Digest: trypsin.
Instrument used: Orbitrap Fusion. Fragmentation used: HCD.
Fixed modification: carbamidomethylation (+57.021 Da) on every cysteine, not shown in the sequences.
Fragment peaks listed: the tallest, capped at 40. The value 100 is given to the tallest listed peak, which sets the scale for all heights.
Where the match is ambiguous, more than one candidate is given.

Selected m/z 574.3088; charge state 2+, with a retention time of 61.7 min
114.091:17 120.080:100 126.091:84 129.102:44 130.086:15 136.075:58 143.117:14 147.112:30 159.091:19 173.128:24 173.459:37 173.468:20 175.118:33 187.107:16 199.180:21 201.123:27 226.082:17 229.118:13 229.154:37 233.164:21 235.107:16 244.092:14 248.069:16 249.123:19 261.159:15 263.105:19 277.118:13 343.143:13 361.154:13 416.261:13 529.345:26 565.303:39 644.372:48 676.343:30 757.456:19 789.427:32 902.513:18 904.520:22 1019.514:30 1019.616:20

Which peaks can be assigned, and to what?
y1 +R (175.118) | y3 +LQ (416.261) | y4 +L (529.345) | y5 +D (644.372) | y6 +I (757.456) | y7 +F (904.520) | b2 +QD (244.092) | b2-H2O (226.082) | p-H2O++ (565.303) | immonium F (120.080)

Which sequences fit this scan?
QDFIDLLQR (confidence 0.99)

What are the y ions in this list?
y1, y3, y4, y5, y6 and y7.